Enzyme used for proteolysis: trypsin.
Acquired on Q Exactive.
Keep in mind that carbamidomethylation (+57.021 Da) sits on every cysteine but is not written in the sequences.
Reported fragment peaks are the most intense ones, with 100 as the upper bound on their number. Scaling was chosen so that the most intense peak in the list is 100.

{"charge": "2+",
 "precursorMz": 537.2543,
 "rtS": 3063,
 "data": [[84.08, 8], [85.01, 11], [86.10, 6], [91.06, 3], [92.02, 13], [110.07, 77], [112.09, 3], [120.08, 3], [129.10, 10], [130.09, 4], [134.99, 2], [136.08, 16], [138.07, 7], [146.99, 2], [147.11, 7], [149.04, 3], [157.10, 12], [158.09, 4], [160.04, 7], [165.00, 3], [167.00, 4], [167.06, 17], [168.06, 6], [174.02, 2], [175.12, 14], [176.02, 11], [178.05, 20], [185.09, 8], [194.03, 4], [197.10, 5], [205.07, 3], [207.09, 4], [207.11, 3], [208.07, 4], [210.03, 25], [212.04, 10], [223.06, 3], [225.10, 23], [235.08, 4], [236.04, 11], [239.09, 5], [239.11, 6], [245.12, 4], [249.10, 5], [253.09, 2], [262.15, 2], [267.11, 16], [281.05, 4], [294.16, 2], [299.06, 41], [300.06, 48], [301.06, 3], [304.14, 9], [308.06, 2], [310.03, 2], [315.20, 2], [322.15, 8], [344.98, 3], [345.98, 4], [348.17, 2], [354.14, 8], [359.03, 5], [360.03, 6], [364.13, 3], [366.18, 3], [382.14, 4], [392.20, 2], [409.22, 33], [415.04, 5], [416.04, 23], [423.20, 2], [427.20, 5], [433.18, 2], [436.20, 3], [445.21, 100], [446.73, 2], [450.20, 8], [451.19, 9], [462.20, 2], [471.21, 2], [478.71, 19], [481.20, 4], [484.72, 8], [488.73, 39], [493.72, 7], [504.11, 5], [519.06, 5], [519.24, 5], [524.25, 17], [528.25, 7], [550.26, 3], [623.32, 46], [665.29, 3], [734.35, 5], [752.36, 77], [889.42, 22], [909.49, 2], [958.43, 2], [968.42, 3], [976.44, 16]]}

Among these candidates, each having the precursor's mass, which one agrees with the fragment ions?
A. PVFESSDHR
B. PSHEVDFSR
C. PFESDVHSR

B, that is, PSHEVDFSR. The number of matched b and y ions is 5 for A, 16 for B and 6 for C.

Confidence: very strong, 99%
Explained peaks: 110.07 (immonium H), 112.09 (immonium R-NH3), 120.08 (immonium F), 157.10 (a2), 158.09 (y1-NH3), 175.12 (y1), 185.09 (b2), 197.10 (internal SH-CO), 207.09 (internal SH-H2O), 225.10 (internal SH), 239.11 (internal HE-CO), 245.12 (y2-NH3), 249.10 (internal HE-H2O), 262.15 (y2), 267.11 (internal HE), 294.16 (a3), 304.14 (b3-H2O), 322.15 (b3), 348.17 (internal HEV-H2O), 354.14 (internal SHE), 366.18 (internal HEV), 392.20 (y3-NH3), 409.22 (y3), 423.20 (a4), 433.18 (b4-H2O), 436.20 (y7-H2O^2+), 445.21 (y7^2+), 450.20 (b8^2+), 451.19 (b4), 481.20 (internal HEVD), 488.73 (y8^2+), 524.25 (y4), 528.25 (parent-H2O^2+), 550.26 (b5), 623.32 (y5), 665.29 (b6), 734.35 (y6-H2O), 752.36 (y6), 889.42 (y7), 958.43 (y8-H2O), 976.44 (y8)